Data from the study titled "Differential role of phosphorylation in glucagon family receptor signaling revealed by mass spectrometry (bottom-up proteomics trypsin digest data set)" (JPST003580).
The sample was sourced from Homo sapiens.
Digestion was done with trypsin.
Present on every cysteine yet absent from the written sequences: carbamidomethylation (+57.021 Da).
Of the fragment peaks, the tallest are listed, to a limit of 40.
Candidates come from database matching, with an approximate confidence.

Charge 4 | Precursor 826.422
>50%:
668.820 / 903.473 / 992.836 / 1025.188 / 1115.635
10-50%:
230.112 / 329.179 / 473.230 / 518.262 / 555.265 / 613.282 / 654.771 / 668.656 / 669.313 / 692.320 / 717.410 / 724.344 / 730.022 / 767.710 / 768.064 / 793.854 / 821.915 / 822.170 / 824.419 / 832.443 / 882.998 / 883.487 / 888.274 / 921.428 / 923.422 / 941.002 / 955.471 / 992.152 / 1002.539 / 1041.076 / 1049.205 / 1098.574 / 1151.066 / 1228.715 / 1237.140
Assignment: unknown
Precursor neutral mass: 3301.659 Da